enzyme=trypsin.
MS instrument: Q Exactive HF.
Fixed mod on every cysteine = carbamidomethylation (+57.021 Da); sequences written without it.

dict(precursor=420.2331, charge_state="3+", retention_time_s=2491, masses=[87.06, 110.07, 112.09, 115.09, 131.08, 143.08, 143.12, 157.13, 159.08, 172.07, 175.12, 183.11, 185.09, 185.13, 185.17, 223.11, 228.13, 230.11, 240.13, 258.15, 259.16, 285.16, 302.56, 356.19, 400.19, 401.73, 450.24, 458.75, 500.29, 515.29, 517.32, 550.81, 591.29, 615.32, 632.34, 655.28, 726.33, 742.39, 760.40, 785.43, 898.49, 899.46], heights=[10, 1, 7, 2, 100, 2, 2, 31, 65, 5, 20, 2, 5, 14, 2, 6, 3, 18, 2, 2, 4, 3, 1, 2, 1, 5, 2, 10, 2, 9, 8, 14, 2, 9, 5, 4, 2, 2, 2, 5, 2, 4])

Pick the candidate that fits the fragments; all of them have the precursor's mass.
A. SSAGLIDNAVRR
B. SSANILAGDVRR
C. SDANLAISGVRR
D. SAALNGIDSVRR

The answer is D. Match counts for b and y ions: 1 for A, 1 for B, 1 for C and 10 for D.

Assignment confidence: confident, 99%
Peaks accounted for: 175.12 (y1 +R), 517.32 (y4 +SVR), 259.16 (y4^2+), 632.34 (y5 +D), 401.73 (y7^2+ +GI), 458.75 (y8^2+ +N), 515.29 (y9^2+ +L), 550.81 (y10^2+ +A), 159.08 (b2 +SA), 230.11 (b3 +A), 500.29 (y4-17), 615.32 (y5-17), 785.43 (y7-17), 898.49 (y8-18), 899.46 (y8-17), 450.24 (y8-17^2+), 131.08 (a2), 115.09 (int. AA-28), 143.08 (int. AA), 157.13 (int. AL-28), 172.07 (int. NG), 185.13 (int. AL), 228.13 (int. LN), 285.16 (int. LNG), 356.19 (int. ALNG), 87.06 (imm(N)), 112.09 (imm(R-17))